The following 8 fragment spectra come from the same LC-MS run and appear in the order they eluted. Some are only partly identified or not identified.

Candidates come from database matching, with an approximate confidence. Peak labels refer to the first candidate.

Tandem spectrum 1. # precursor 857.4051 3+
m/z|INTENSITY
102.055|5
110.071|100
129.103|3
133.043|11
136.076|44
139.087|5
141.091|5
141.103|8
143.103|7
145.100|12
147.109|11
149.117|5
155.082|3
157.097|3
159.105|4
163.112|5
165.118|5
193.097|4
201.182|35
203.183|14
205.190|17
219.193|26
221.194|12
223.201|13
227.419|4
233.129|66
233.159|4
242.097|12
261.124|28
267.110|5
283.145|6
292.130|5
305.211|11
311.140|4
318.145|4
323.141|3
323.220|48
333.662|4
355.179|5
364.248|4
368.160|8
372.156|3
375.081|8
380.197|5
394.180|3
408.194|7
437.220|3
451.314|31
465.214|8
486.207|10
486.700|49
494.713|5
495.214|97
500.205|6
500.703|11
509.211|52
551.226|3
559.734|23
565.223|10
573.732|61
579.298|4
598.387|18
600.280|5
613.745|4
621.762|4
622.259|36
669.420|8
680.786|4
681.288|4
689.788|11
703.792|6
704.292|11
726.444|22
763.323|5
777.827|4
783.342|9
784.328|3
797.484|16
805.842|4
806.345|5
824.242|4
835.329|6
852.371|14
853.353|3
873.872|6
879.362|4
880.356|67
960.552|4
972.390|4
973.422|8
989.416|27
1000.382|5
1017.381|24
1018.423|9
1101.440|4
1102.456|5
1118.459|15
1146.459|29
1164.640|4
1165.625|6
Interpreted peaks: 451.314 = y1 +K(itraq8), 598.387 = y2 +F, 669.420 = y3 +A, 726.444 = y4 +G, 797.484 = y5 +A, 960.552 = y6 +Y, 1164.640 = y8 +FG, 783.342 = b4, 880.356 = b5 +N(-nh3), 509.211 = b6 2+ +H, 1146.459 = b7 +E, 573.732 = b7 2+, 622.259 = b8 2+ +P, 703.792 = b9 2+ +Y, 805.842 = b11 2+ +FG, 1000.382 = b6-NH3, 500.205 = b6-H2O 2+, 500.703 = b6-NH3 2+, 565.223 = b7-NH3 2+, 613.745 = b8-NH3 2+, 1118.459 = a7, 292.130 = GYA internal, 368.160 = YFG internal, 408.194 = PYF internal, 465.214 = PYFG internal, 102.055 = imm E, 110.071 = imm H, 133.043 = imm C(cam), 136.076 = imm Y, 305.211 = whole tag, 806.345 = b11 2+ 13C
Peptide candidates:
1. (itraq8)-C(cam)AC(cam)SN(-nh3)HEPYFGYAGAFK(itraq8) [0.75]
Neutral mass: 2569.193 Da

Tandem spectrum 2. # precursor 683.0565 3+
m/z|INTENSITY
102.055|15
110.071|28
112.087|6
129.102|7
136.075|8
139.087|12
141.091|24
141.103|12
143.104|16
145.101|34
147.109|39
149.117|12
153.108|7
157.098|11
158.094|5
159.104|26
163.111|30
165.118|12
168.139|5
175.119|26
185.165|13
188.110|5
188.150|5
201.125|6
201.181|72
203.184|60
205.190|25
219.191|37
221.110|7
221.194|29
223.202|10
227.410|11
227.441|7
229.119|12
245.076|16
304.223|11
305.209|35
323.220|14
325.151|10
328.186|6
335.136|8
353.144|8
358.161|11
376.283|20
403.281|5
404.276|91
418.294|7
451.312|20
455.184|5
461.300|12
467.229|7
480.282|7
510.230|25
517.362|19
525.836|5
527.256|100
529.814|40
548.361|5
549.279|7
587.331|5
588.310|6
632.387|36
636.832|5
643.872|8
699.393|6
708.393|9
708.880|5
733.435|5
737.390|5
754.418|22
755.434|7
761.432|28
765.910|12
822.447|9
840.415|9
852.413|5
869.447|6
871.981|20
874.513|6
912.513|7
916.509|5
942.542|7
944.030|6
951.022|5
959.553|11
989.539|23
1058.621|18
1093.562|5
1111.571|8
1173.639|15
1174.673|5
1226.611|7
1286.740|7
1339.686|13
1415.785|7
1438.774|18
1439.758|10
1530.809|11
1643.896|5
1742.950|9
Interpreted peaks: 175.119 = y1 +R, 527.256 = y5, 959.553 = y6 +K(itraq8), 480.282 = y6 2+, 1058.621 = y7 +V, 529.814 = y7 2+, 1173.639 = y8 +D, 587.331 = y8 2+, 1286.740 = y9 +L, 643.872 = y9 2+, 1415.785 = y10 +E, 708.393 = y10 2+, 1530.809 = y11 +D, 765.910 = y11 2+, 1643.896 = y12 +I, 822.447 = y12 2+, 404.276 = b1 +(itraq8)-V, 517.362 = b2 +I, 632.387 = b3 +D, 761.432 = b4 +E, 874.513 = b5 +L, 989.539 = b6 +D, 158.094 = y1-NH3, 510.230 = y5-NH3, 942.542 = y6-NH3, 699.393 = y10-H2O 2+, 376.283 = a1, 733.435 = a4, 328.186 = LDV internal, 353.144 = PD(-h2o)GT internal, 358.161 = IDE internal, 102.055 = imm E, 112.087 = imm R-NH3
Peptide candidates:
1. (itraq8)-VIDELDVK(itraq8)PD(-h2o)GTR [0.70]
2. (itraq8)-VIDELDVK(itraq8)PDGT(-h2o)R [0.15]
The fragments leave the site open.
Neutral mass: 2046.148 Da

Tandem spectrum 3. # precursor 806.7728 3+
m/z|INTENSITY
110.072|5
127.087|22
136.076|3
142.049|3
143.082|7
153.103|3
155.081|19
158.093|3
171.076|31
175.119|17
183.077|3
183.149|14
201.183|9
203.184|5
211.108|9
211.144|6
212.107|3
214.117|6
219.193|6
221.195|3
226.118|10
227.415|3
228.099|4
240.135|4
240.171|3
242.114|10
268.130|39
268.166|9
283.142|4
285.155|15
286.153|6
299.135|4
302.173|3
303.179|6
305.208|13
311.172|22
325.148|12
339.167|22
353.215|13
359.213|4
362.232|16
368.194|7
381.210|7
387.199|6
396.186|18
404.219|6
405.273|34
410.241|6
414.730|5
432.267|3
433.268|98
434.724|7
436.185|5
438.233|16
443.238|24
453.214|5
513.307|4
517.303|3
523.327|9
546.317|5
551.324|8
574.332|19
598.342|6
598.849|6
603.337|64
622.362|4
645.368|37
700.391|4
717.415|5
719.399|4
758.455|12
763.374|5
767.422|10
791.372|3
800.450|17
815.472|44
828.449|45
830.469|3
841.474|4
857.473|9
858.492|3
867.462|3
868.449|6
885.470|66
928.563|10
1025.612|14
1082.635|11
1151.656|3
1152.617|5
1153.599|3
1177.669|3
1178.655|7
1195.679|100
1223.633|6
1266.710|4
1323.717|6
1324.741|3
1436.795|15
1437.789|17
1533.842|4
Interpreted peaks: 175.119 = y1 +R, 303.179 = y3 +GA, 404.219 = y4 +T, 517.303 = y5 +L, 574.332 = y6 +G, 645.368 = y7 +A, 758.455 = y8 +I, 815.472 = y9 +G, 928.563 = y10 +L, 1025.612 = y11 +P, 513.307 = y11 2+, 1082.635 = y12 +G, 1195.679 = y13 +P(ox), 598.342 = y13 2+, 1266.710 = y14 +A, 1323.717 = y15 +G, 1436.795 = y16 +P(ox), 1533.842 = y17 +P, 767.422 = y17 2+, 362.232 = b1 +(itraq8)-G, 433.268 = b2 +A, 546.317 = b3 +P(ox), 603.337 = b4 +G, 700.391 = b5 +P, 828.449 = b6 +Q, 885.470 = b7 +G, 1152.617 = b10 +PP(ox)G, 1223.633 = b11 +A, 158.093 = y1-NH3, 286.153 = y3-NH3, 387.199 = y4-NH3, 1177.669 = y13-H2O, 1178.655 = y13-NH3, 867.462 = b7-H2O, 868.449 = b7-NH3, 405.273 = a2, 800.450 = a6, 857.473 = a7, 127.087 = GP-CO internal, 143.082 = P(ox)G-CO internal, 155.081 = GP internal, 171.076 = P(ox)G internal, 183.149 = PL-CO internal, 211.108 = PP(ox) internal, 211.144 = PL internal, 226.118 = PQ internal, 242.114 = AP(ox)G internal, 268.130 = P(ox)GP internal, 268.166 = GPL internal, 283.142 = GPQ internal, 299.135 = GAP(ox)G internal, 325.148 = GPP(ox)G internal, 339.167 = AP(ox)GP internal, 396.186 = P(ox)GPQ internal, 438.233 = P(ox)GPLG internal, 598.849 = y13 2+ 13C, 1437.789 = y16 13C
Peptide candidates:
1. (itraq8)-GAP(ox)GPQGPP(ox)GAP(ox)GPLGIAGLTGAR [0.90]
Molecular formula: C98[13C]7H172N31[15N]O33; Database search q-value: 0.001; From protein: Collagen type III alpha 1 chain (A0A8C2PK95); Neutral mass: 2417.297 Da

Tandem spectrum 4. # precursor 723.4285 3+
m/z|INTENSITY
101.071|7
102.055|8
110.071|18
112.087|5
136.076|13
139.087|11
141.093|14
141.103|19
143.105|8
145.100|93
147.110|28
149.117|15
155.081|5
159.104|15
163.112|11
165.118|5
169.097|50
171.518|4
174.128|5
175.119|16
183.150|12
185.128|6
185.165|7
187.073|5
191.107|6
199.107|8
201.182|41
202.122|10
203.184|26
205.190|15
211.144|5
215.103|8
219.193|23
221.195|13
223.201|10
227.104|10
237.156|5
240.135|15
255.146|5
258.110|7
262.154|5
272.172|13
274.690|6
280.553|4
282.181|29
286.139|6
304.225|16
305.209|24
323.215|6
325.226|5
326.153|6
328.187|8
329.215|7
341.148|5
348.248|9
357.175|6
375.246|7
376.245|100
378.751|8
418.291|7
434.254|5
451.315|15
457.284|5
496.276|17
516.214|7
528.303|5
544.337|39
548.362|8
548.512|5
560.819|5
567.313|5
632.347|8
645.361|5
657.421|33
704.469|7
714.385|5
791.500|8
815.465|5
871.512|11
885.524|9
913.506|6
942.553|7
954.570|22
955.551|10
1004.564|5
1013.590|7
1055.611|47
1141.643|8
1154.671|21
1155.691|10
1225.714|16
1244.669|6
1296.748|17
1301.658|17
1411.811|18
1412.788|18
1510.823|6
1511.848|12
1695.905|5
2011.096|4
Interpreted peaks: 175.119 = y1 +R, 272.172 = y2 +P, 704.469 = y3 +K(itraq8), 791.500 = y4 +S, 954.570 = y5 +Y, 1055.611 = y6 +T, 528.303 = y6 2+, 1154.671 = y7 +V, 1225.714 = y8 +A, 1296.748 = y9 +A, 1510.823 = y11 +VN(deam), 376.245 = b1 +(itraq8)-A, 544.337 = b3 +PA, 657.421 = b4 +L, 871.512 = b6 +VN(deam), 942.553 = b7 +A, 1013.590 = b8 +A, 255.146 = y2-NH3, 348.248 = a1, 258.110 = N(deam)AA internal, 282.181 = PAL internal, 286.139 = VN(deam)A internal, 328.187 = LVN(deam) internal, 357.175 = VN(deam)AA internal, 496.276 = PALVN(deam) internal, 567.313 = PALVN(deam)A internal, 112.087 = imm R-NH3, 136.076 = imm Y, 305.209 = whole tag
Peptide candidates:
1. (itraq8)-APALVN(deam)AAVTYSK(itraq8)PR as its M+1 isotope [0.90]
Molecular formula: C84[13C]14H163N25[15N]2O27; Neutral mass: 2167.264 Da (M+1 peak)

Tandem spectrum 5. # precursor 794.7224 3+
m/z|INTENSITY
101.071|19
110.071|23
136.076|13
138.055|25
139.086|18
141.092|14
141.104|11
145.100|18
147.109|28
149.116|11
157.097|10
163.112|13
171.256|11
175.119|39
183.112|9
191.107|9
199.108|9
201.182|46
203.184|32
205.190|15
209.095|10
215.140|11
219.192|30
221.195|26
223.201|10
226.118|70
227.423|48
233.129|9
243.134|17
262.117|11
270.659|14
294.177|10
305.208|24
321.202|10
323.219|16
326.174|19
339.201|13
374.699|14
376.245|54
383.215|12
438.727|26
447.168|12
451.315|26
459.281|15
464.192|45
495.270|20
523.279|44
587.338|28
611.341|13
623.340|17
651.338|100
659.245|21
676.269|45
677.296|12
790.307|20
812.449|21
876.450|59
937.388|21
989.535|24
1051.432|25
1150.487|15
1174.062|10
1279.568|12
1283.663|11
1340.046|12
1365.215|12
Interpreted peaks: 175.119 = y1 +R, 464.192 = y3 +C(cam)E, 676.269 = y5 +PD, 790.307 = y6 +N, 937.388 = y7 +F, 1051.432 = y8 +N, 1150.487 = y9 +V, 376.245 = b1 +(itraq8)-A, 523.279 = b2 +M(ox), 651.338 = b3 +Q, 876.450 = b5 +PQ, 989.535 = b6 +I, 447.168 = y3-NH3, 659.245 = y5-NH3, 812.449 = b5-CH4SO, 623.340 = a3, 339.201 = PQI internal, 101.071 = imm Q
Peptide candidates:
1. (itraq8)-AM(ox)QPQILEVNFNPDC(cam)ER as its M+1 isotope [0.99]
Molecular formula: C94[13C]7H161N28[15N]O33S2; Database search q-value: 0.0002; Neutral mass: 2381.145 Da (M+1 peak)

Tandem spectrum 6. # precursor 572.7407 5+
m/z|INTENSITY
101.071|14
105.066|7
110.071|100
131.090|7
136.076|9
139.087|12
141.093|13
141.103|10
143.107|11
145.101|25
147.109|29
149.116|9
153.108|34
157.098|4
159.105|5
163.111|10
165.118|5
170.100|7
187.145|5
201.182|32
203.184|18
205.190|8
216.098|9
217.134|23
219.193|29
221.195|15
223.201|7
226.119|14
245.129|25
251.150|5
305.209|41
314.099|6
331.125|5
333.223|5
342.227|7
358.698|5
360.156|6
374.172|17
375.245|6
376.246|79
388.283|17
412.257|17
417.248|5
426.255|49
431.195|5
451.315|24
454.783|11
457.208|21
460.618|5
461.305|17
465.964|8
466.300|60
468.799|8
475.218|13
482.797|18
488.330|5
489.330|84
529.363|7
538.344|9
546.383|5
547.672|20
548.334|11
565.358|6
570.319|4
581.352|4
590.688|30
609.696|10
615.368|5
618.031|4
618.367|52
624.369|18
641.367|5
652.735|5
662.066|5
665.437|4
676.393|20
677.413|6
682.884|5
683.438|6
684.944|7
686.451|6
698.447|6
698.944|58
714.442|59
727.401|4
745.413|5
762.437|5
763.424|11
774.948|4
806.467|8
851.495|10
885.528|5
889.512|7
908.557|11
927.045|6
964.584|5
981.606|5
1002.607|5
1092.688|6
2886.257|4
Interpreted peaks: 451.315 = y1 +K(itraq8), 565.358 = y2 +N, 676.393 = y3 +Q(-nh3), 763.424 = y4 +S, 376.246 = b1 +(itraq8)-A, 489.330 = b2 +L, 714.442 = b4 +PQ, 851.495 = b5 +H, 426.255 = b5 2+, 964.584 = b6 +L, 482.797 = b6 2+, 698.944 = b7 2+ +K(itraq8), 466.300 = b7 3+, 547.672 = b9 3+ +PF, 885.528 = b10 2+ +E, 590.688 = b10 3+, 624.369 = b11 3+ +T, 662.066 = b12 3+ +L, 548.334 = y2-NH3, 745.413 = y4-H2O, 417.248 = b5-H2O 2+, 927.045 = b11-H2O 2+, 686.451 = a4, 217.134 = PF-CO internal, 226.119 = PQ internal, 245.129 = PF internal, 251.150 = HL internal, 374.172 = PFE internal, 475.218 = PFET internal, 806.467 = K(itraq8)PFE internal, 908.557 = PQHLK(itraq8) internal, 101.071 = imm Q, 110.071 = imm H
Peptide candidates:
1. (itraq8)-ALPQHLK(itraq8)PFETLLSQ(-nh3)NK(itraq8) [0.65]
2. (itraq8)-ALPQHLK(itraq8)PFETLLSQN(-nh3)K(itraq8) [0.10]
The fragments leave the site open.
Neutral mass: 2858.667 Da

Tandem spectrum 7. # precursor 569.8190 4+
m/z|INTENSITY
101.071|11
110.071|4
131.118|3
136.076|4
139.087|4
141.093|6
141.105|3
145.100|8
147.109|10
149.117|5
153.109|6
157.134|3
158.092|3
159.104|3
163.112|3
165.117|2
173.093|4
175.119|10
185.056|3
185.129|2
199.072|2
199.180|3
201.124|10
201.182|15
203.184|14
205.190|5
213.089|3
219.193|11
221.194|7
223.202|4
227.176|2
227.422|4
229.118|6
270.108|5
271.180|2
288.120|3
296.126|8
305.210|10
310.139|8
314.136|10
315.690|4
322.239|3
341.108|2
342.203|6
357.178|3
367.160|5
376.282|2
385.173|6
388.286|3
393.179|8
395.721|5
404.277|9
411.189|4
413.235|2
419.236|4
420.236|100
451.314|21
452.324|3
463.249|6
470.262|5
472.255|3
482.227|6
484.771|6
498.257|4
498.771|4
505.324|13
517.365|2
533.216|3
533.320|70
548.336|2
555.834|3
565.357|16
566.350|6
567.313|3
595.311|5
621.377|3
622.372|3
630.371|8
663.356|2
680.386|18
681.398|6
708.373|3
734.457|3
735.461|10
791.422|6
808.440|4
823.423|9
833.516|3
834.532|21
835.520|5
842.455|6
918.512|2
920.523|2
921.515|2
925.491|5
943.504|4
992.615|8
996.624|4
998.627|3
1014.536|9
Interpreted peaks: 451.314 = y1 +K(itraq8), 565.357 = y2 +N, 680.386 = y3 +N(deam), 808.440 = y4 +Q, 921.515 = y5 +L, 420.236 = b1 +(itraq8)-D, 533.320 = b2 +L, 630.371 = b3 +P, 842.455 = b5 +PD, 943.504 = b6 +T, 1014.536 = b7 +A, 548.336 = y2-NH3, 663.356 = y3-NH3, 791.422 = y4-NH3, 925.491 = b6-H2O, 505.324 = a2, 310.139 = PPD internal, 413.235 = ALLD internal, 101.071 = imm Q, 305.210 = whole tag
Peptide candidates:
1. (itraq8)-DLPPDTALLDLQN(deam)NK(itraq8) [0.95]
Molecular formula: C86[13C]14H166N24[15N]2O33; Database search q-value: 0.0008; Neutral mass: 2275.247 Da

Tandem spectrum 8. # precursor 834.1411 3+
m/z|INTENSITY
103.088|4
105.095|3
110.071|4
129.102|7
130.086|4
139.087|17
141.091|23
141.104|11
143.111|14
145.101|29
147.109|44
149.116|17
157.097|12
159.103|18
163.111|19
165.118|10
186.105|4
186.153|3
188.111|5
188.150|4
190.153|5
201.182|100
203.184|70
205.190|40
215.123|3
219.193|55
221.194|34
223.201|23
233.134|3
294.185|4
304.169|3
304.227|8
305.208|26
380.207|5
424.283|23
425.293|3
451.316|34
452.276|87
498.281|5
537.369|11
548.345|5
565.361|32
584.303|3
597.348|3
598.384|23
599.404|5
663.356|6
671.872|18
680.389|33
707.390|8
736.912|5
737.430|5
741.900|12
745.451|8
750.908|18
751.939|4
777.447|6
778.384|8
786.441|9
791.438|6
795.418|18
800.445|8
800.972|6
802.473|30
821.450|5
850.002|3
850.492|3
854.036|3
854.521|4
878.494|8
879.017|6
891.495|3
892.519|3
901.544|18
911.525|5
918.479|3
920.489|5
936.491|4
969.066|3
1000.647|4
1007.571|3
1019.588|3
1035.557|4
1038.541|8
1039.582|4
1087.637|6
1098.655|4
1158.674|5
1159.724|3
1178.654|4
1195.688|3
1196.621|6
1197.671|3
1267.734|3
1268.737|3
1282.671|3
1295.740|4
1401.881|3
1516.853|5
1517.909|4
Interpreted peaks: 451.316 = y1 +K(itraq8), 598.384 = y2 +F, 745.451 = y3 +F, 802.473 = y4 +G, 901.544 = y5 +V, 1087.637 = y7 +SV, 1158.674 = y8 +A, 452.276 = b1 +(itraq8)-F, 565.361 = b2 +I, 680.389 = b3 +N(deam), 795.418 = b4 +D, 671.872 = b6 2+ +K(itraq8)D, 707.390 = b7 2+ +A, 750.908 = b8 2+ +S, 800.445 = b9 2+ +V, 878.494 = b11 2+ +VG, 663.356 = b3-NH3, 778.384 = b4-NH3, 741.900 = b8-H2O 2+, 791.438 = b9-H2O 2+, 424.283 = a1, 537.369 = a2
Peptide candidates:
1. (itraq8)-FIN(deam)DK(itraq8)DASVVGFFK(itraq8) [0.99]
Molecular formula: C96[13C]21H182N25[15N]3O31; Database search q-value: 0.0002; From protein: Protein disulfide-isomerase (Pdia3, D3K382); Neutral mass: 2499.401 Da

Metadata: Biological source: Capra hircus. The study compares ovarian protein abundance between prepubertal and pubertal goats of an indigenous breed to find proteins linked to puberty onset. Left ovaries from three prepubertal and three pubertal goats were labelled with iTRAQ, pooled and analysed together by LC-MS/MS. Proteolytic enzyme: trypsin. The data come from Q Exactive HF.